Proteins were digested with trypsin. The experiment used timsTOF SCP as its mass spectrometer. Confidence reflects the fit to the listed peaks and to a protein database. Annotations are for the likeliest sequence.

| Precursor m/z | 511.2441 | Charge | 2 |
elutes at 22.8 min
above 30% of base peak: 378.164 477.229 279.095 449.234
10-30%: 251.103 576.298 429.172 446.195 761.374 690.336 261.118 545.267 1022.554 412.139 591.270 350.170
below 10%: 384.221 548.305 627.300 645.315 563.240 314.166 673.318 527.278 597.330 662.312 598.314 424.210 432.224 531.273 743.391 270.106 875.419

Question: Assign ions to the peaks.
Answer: 261.118 (y2 +NQ), 446.195 (y4 +NA), 545.267 (y5 +V), 743.391 (y7 +VV), 279.095 (b2 +YD), 378.164 (b3 +V), 477.229 (b4 +V), 576.298 (b5 +V), 690.336 (b6 +N), 761.374 (b7 +A), 875.419 (b8 +N), 429.172 (y4-NH3), 627.300 (y6-NH3), 673.318 (b6-NH3), 251.103 (a2), 350.170 (a3), 449.234 (a4), 548.305 (a5), 314.166 (internal-DVV), 384.221 (internal-VVNA)

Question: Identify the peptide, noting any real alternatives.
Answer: YDVVVNANQ (99%)

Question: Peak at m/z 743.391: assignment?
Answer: m/z 743.391 represents y7, namely the last 7 residues (VVVNANQ), charge 1+.

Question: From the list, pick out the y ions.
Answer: y2, y4, y5 and y7.

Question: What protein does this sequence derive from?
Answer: Laccase BP76 (A0A0S3AND7), residues 332 to 340.